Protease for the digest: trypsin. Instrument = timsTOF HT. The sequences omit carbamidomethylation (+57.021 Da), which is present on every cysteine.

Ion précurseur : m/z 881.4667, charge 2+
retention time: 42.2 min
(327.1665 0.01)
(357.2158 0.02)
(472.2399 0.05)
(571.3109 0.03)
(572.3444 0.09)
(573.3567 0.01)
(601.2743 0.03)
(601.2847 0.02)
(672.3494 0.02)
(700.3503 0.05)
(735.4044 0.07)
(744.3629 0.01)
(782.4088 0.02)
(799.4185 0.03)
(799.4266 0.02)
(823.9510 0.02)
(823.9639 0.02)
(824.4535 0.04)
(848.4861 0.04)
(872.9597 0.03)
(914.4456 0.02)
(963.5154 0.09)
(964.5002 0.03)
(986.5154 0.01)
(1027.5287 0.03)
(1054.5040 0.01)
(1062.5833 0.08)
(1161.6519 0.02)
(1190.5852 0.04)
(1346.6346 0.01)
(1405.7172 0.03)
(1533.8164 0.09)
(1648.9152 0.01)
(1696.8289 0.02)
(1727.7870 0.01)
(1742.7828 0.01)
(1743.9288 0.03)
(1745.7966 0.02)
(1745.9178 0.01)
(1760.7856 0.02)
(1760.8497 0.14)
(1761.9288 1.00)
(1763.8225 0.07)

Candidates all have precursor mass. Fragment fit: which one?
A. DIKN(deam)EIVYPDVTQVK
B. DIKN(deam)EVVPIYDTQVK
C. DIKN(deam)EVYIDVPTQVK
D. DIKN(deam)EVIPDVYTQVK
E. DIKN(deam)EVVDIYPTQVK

E

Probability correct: 0.99
Interpreted peaks: int(PTQ) 327.17, b3 357.22, b4 472.24, y5 572.34, b5 601.28, b6 700.35, y6 735.40, b7 799.42, y14++ 823.95, y14++ 13C 824.45, y7 848.49, prec-NH3++ 872.96, b8 914.45, y8 963.52, b9 1027.53, y9 1062.58, y10 1161.65, b10 1190.59, y12 1405.72, y13 1533.82, prec 1761.93